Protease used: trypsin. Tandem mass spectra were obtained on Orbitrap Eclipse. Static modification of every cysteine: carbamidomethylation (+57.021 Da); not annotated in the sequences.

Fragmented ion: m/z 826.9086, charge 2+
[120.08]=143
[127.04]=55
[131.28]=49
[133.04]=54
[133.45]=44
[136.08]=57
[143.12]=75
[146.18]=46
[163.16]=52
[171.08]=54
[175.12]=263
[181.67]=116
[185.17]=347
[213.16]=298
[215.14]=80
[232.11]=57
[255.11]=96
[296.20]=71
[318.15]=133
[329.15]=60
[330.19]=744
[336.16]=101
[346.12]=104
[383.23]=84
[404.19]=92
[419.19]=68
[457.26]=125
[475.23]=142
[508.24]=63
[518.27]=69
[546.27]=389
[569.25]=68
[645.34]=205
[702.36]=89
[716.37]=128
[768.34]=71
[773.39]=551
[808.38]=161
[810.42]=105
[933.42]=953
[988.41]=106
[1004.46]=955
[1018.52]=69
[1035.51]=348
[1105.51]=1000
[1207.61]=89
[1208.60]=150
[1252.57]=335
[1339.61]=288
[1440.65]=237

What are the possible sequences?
{"VLTSFTACGAVAANDR": "very high"}

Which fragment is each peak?
175.12 = y1+, 404.19 = y3+, 475.23 = y4+, 546.27 = y5+, 645.34 = y6+, 716.37 = y7+, 773.39 = y8+, 933.42 = y9+, 1004.46 = y10+, 1105.51 = y11+, 1252.57 = y12+, 1339.61 = y13+, 1440.65 = y14+, 213.16 = b2+, 296.20 = b3-H2O+, 383.23 = b4-H2O+, 185.17 = a2+, 215.14 = internal-LT, 318.15 = internal-TSF-H2O, 336.16 = internal-TSF, 120.08 = immonium F, 133.04 = immonium C(cam)